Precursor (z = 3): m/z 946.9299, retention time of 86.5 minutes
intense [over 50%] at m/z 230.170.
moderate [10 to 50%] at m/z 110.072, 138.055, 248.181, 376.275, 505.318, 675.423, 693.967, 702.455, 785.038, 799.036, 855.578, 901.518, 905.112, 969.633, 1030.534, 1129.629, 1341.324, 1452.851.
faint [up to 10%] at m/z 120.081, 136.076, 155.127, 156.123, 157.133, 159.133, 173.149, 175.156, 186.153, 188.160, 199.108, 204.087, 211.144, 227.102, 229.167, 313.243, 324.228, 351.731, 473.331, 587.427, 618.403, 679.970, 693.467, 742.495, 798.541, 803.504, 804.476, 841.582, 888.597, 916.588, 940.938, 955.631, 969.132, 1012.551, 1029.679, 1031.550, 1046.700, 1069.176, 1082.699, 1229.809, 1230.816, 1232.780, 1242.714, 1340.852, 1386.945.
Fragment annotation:
mz,ion
376.275,y1
505.318,y2
618.403,y3
675.423,y4
901.518,y6
1129.629,y8
1242.714,y9
1452.851,y11
587.427,b1
702.455,b2
351.731,b2 2+
803.504,b3
916.588,b4
1029.679,b5
693.967,b6 2+
742.495,b7 2+
799.036,b8 2+
855.578,b9 2+
905.112,b10 2+
969.633,b11 2+
1012.551,y7-H2O
888.597,a4
199.108,internal-EP-CO
211.144,internal-PL
227.102,internal-EP
324.228,internal-PLL
230.170,whole tag
First choice: [TMT6plex]-K[TMT6plex]DTIIK[TMT6plex]PLLVEPEGLEK[TMT6plex] (0.99)
Calculated monoisotopic mass: 2837.7653 Da
Intensity explained: 66%
Backbone bonds with an ion: 15 of 16
Species: Bos taurus
Precursor neutral mass: 2837.768 Da

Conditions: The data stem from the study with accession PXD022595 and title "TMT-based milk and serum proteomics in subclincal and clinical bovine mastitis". The sample was prepared from Bos taurus. Sample conditions: material: serum. Peptides were generated by digestion with trypsin. Data acquired on Q Exactive.